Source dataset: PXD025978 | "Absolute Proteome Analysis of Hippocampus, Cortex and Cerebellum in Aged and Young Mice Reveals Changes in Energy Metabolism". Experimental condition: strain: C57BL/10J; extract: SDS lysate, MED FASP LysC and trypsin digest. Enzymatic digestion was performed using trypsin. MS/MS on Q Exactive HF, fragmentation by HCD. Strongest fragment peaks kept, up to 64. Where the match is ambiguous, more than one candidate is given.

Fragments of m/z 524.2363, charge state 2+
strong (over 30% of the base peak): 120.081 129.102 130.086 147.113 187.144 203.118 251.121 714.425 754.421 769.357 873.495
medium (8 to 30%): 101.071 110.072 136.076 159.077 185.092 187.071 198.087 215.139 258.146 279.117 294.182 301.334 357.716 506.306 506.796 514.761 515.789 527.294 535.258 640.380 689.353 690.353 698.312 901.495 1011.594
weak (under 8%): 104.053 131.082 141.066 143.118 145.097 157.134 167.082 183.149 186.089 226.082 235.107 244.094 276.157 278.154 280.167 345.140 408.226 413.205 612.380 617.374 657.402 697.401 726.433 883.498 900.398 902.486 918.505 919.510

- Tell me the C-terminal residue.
  Lysine, symbol K.

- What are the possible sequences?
  FMAYEQMK (0.99)

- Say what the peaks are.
  101.071 is immonium Q, 104.053 is immonium M, 120.081 is immonium F, 129.102 is y1-H2O, 130.086 is y1-NH3, 136.076 is immonium Y, 147.113 is y1, 251.121 is a2, 278.154 is y2, 279.117 is b2, 535.258 is y4, 698.312 is y5, 769.357 is y6, 900.398 is y7

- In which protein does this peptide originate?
  Mitochondrial adenyl nucleotide antiporter SLC25A25 (Slc25a25, A2ASZ8), residues 261 to 268.